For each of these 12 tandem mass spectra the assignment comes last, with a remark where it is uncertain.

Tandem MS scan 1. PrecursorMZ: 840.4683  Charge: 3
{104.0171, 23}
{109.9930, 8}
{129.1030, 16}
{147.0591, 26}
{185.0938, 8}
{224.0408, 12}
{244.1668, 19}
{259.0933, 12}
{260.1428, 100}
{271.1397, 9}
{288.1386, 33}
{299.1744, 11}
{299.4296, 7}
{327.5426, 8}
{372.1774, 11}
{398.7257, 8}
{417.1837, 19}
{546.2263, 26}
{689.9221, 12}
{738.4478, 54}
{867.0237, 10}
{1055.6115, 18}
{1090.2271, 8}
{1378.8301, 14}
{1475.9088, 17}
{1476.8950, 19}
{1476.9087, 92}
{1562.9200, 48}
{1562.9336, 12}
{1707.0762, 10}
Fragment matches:
y2 +PK	244.1668
y9	1055.6115
y12 +PII	1378.8301
y12++	689.9221
y13 +P	1475.9088
y13++	738.4478
y14 +S	1562.9200
y16++ +GI	867.0237
b2 +C[+71.0371]I	288.1386
b3 +E	417.1837
b4 +E	546.2263
y1-H2O	129.1030
a1	147.0591
a2	260.1428
int. SP	185.0938
int. EE	259.0933
int. LQG	299.1744
int. IEE	372.1774
Proposed peptides:
1) C[+71.0371]IEELQGISPPIISLLNQQKPK (90%)

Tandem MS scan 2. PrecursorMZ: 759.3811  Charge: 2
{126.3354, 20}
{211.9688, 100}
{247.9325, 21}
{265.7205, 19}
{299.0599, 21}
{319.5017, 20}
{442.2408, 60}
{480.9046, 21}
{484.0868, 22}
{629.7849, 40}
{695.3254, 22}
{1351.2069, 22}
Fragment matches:
b4	442.2408
b11++	629.7849
Proposed peptides:
1) RAVDAERETDDLK (60%)

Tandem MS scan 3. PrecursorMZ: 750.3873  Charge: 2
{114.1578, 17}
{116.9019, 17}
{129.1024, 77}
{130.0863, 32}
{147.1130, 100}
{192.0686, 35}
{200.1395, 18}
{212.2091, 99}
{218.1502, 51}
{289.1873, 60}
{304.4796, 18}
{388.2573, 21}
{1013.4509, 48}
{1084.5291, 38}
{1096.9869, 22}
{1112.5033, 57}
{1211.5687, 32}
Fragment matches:
y1 +K	147.1130
y2 +A	218.1502
y3 +A	289.1873
y4 +V	388.2573
b8	1013.4509
y1-H2O	129.1024
y1-NH3	130.0863
y2-H2O	200.1395
Proposed peptides:
1) MDRFTQYAVVAAK (90%)
Intensity explained: 55%; Bonds covered: 5 of 12; Order not fixed by the main ion series: M1-A8

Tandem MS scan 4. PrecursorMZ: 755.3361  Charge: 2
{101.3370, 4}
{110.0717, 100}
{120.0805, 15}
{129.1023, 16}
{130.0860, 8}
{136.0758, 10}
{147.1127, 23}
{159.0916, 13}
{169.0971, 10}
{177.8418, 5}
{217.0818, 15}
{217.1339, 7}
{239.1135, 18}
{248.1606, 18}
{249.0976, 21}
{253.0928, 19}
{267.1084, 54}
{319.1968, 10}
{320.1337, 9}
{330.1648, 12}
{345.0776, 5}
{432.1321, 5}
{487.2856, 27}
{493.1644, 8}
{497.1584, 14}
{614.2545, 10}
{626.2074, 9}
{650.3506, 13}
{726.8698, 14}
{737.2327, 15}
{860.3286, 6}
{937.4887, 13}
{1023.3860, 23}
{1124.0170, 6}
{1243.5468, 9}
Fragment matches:
y1 +K	147.1127
y2 +T	248.1606
y3 +A	319.1968
y5 +PA	487.2856
y6 +Y	650.3506
b2 +HE	267.1084
b5 +AEF	614.2545
b7 +MD	860.3286
b8 +Y	1023.3860
y1-H2O	129.1023
y1-NH3	130.0860
b2-H2O	249.0976
b3-H2O	320.1337
a2	239.1135
int. PA	169.0971
H immonium	110.0717
F immonium	120.0805
Y immonium	136.0758
Proposed peptides:
1) HEAEFMDYPAATK (99%)
Intensity explained: 69%; Bonds covered: 7 of 12; Order not fixed by the main ion series: H1-E2, A3-F5, M6-D7, P9-A10

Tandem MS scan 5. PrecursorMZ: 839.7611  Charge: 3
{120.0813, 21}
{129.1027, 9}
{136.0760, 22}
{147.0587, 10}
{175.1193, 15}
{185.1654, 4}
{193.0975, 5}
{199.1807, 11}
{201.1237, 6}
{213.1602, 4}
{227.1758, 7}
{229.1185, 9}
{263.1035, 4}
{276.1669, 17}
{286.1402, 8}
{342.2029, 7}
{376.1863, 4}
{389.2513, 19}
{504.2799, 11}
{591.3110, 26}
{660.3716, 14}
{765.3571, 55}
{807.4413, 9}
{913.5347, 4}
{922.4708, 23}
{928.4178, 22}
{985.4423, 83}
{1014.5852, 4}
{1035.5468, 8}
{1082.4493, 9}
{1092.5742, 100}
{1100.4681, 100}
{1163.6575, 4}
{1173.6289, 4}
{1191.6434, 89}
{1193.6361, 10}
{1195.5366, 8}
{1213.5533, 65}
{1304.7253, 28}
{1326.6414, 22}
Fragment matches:
y1 +R	175.1193
y2 +T	276.1669
y3 +I	389.2513
y4 +D	504.2799
y5 +S	591.3110
y6 +C[+71.0371]	765.3571
y7 +Y	928.4178
y8 +G	985.4423
y9 +D	1100.4681
y10 +L	1213.5533
y11 +I	1326.6414
b6	660.3716
b7 +F	807.4413
b8 +D	922.4708
b9 +L	1035.5468
b10 +G	1092.5742
b11 +V	1191.6434
b12 +I	1304.7253
y9-H2O	1082.4493
y10-H2O	1195.5366
b11-H2O	1173.6289
int. VL-CO	185.1654
int. IL-CO	199.1807
int. DL-CO	201.1237
int. VL	213.1602
int. IL	227.1758
int. DL	229.1185
int. DF	263.1035
int. DLG	286.1402
int. ILD	342.2029
int. LFD	376.1863
F immonium	120.0813
Y immonium	136.0760
Proposed peptides:
1) KGDFVLFDLGVILDGYC[+71.0371]SDITR (90%)

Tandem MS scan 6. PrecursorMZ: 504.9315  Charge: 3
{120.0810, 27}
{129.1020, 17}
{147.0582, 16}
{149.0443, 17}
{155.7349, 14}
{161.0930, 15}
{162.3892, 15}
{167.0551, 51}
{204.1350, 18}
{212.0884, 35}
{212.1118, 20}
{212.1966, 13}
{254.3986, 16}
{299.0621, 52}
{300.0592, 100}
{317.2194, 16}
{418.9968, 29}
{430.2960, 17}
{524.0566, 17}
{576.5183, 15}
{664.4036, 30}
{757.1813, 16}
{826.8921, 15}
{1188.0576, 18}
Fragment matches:
y2 +GK	204.1350
y3 +L	317.2194
y4 +L	430.2960
y6 +SF	664.4036
y1-H2O	129.1020
a2	161.0930
F immonium	120.0810
Proposed peptides:
1) STMIEC[+71.0371]ISFLLGK (90%)

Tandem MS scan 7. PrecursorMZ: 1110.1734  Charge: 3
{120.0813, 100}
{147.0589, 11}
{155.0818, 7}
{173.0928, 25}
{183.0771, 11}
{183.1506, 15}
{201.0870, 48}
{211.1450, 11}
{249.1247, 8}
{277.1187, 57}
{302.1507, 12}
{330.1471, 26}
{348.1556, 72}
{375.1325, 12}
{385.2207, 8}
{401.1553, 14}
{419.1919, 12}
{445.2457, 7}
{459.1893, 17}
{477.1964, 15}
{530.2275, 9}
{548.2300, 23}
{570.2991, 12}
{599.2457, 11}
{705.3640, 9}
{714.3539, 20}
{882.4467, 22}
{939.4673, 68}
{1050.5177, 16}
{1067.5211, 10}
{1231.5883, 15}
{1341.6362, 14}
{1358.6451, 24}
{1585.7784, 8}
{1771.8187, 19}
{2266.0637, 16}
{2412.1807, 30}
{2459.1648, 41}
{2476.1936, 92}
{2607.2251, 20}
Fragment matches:
y3 +HTK	385.2207
y5 +GQ	570.2991
y7 +GS	714.3539
y9 +PA	882.4467
y10 +G	939.4673
y11 +Q	1067.5211
y13 +QY	1358.6451
y15 +NI	1585.7784
y17 +GE	1771.8187
y21	2266.0637
y23 +PI	2476.1936
y24 +M	2607.2251
b2 +EA	201.0870
b3 +F	348.1556
b4 +E	477.1964
b5 +A	548.2300
y13-NH3	1341.6362
y23-CH4SO	2412.1807
y23-NH3	2459.1648
b2-H2O	183.0771
b3-H2O	330.1471
b4-H2O	459.1893
b5-H2O	530.2275
a2	173.0928
int. GP	155.0818
int. PI-CO	183.1506
int. PI	211.1450
int. FE-CO	249.1247
int. FE	277.1187
int. EAC[+71.0371]	375.1325
int. AFEA	419.1919
int. PIFS	445.2457
int. PIFSLM[+15.9949]	705.3640
F immonium	120.0813
Proposed peptides:
1) EAFEAC[+71.0371]MPIFSLM[+15.9949]GENIQYQGPAGSGQHTK (90%)

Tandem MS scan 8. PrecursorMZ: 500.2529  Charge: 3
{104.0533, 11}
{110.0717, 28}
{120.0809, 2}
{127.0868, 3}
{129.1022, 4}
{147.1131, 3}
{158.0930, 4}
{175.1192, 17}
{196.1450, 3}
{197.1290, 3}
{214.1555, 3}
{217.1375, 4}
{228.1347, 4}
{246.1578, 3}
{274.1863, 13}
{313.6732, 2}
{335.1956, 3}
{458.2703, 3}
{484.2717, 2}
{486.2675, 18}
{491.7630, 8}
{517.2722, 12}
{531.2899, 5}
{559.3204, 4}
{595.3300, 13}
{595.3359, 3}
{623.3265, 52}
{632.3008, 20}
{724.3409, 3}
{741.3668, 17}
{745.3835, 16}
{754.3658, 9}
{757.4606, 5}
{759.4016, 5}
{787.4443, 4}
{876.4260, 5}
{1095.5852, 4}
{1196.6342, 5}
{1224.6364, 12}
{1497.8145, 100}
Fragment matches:
y1 +R	175.1192
y4 +VNE	517.2722
y5 +D	632.3008
y6 +I	745.3835
y7 +M	876.4260
b4	486.2675
b5 +H	623.3265
b6 +M	754.3658
y1-NH3	158.0930
a4	458.2703
a5	595.3300
M immonium	104.0533
H immonium	110.0717
Proposed peptides:
1) DRTIHMIDVNER (99%)
Intensity explained: 48%; Bonds covered: 6 of 11; Order not fixed by the main ion series: D1-I4, V9-E11

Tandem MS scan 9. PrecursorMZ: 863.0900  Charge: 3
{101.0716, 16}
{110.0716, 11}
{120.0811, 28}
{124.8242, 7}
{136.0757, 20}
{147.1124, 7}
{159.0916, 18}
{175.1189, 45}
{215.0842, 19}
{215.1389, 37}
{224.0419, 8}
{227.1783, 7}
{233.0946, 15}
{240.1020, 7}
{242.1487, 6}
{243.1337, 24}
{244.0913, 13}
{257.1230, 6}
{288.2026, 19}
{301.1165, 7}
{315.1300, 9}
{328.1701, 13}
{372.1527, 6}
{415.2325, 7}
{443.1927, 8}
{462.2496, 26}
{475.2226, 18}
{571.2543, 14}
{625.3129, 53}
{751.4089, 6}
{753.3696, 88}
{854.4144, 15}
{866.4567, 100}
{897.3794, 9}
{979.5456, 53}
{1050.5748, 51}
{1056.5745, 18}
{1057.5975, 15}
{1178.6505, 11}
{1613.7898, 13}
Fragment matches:
y1 +R	175.1189
y2 +I	288.2026
y3 +C[+71.0371]	462.2496
y4 +Y	625.3129
y5 +Q	753.3696
y6 +L	866.4567
y7 +L	979.5456
y8 +A	1050.5748
b2 +MT	233.0946
b4 +LE	475.2226
b2-H2O	215.0842
b3-H2O	328.1701
int. TL	215.1389
int. LQ	242.1487
int. LE	243.1337
int. DQ	244.0913
int. QQ	257.1230
int. GDQ	301.1165
int. AAGD	315.1300
int. DQQ	372.1527
Q immonium	101.0716
Y immonium	136.0757
Proposed peptides:
1) MTLEYSEIAAGDQQALLQYC[+71.0371]IR (90%)

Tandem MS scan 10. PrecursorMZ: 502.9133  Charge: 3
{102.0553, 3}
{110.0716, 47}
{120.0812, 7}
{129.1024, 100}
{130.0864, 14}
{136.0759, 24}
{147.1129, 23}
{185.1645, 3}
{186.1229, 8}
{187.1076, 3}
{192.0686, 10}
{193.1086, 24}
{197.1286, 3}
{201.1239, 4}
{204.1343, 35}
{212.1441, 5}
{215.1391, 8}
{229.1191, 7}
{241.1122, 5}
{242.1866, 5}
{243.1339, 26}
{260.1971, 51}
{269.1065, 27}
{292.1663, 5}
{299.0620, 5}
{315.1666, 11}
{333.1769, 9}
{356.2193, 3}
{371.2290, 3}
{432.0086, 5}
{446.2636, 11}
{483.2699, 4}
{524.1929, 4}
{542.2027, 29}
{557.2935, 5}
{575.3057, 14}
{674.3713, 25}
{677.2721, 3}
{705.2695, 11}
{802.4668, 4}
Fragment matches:
y1 +K	147.1129
y2 +G	204.1343
y3 +E	333.1769
y4 +I	446.2636
y5 +E	575.3057
y6 +V	674.3713
y7 +K	802.4668
y8++ +Y	483.2699
b2 +HM	269.1065
b5 +GTD	542.2027
b6 +Y	705.2695
y1-H2O	129.1024
y1-NH3	130.0864
y2-H2O	186.1229
y2-NH3	187.1076
y3-H2O	315.1666
y5-H2O	557.2935
b5-H2O	524.1929
a2	241.1122
a6	677.2721
int. VE-CO	201.1239
int. EI-CO	215.1391
int. VE	229.1191
int. EI	243.1339
int. YK	292.1663
E immonium	102.0553
H immonium	110.0716
Y immonium	136.0759
Proposed peptides:
1) HMGTDYKVEIEGK (99%)
Intensity explained: 79%; Bonds covered: 9 of 12; Order not fixed by the main ion series: H1-M2, G3-D5

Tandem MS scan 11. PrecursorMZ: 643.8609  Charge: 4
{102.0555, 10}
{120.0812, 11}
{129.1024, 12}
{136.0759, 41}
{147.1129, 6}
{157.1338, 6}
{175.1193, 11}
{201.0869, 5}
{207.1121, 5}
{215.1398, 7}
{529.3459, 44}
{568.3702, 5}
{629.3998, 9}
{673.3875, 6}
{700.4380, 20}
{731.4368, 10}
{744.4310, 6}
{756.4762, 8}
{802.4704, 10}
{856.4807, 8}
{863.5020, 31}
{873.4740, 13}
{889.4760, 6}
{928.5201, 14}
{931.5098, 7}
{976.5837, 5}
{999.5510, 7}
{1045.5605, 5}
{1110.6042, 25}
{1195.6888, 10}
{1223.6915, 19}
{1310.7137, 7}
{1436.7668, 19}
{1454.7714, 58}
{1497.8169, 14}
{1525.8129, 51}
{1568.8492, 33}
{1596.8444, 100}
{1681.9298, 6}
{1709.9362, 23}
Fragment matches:
y1 +K	147.1129
y6	629.3998
y7 +A	700.4380
y8 +Y	863.5020
y9 +I	976.5837
b11	1110.6042
b12 +I	1223.6915
b13 +S	1310.7137
b15 +SG	1454.7714
b16 +A	1525.8129
b17 +A	1596.8444
b18 +I	1709.9362
y1-H2O	129.1024
b15-H2O	1436.7668
a12	1195.6888
a16	1497.8169
a17	1568.8492
a18	1681.9298
E immonium	102.0555
Y immonium	136.0759
Proposed peptides:
1) RAAREEGILGGISSGAAIYAALQVAK (90%)
Intensity explained: 72%; Bonds covered: 10 of 25; Order not fixed by the main ion series: R1-G11, S14-G15, A21-A25

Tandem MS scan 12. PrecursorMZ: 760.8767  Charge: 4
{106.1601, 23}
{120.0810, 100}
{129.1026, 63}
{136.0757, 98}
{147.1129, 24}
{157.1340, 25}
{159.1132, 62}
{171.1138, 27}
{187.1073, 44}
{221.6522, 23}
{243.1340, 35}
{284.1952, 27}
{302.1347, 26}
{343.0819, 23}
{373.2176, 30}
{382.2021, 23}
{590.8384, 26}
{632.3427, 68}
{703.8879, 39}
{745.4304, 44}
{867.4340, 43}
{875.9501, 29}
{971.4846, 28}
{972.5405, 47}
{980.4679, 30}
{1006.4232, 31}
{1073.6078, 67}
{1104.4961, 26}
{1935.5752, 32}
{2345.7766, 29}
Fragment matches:
y1 +K	147.1129
y5	632.3427
y6 +I	745.4304
y6++	373.2176
y9 +GAV	972.5405
y10 +T	1073.6078
y13++ +YGL	703.8879
y16++ +NTE	875.9501
b2 +VS	187.1073
b3 +D	302.1347
b9	1006.4232
y1-H2O	129.1026
y16-NH3++	867.4340
a2	159.1132
int. VA	171.1138
int. LE	243.1340
int. AVI	284.1952
F immonium	120.0810
Y immonium	136.0757
Proposed peptides:
1) VSDFDEALEVANNTEYGLTGAVITNNRK (90%)
Intensity explained: 76%; Bonds covered: 10 of 27; Order not fixed by the main ion series: V1-S2, F4-E9, V10-N12, N13-E15, Y16-L18, G20-V22, T24-R27

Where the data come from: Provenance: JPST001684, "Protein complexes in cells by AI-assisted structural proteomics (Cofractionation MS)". This one is from Bacillus subtilis subsp. subtilis str. 168. The protein sample was treated with trypsin for digestion. Mass spectrometer: Q Exactive.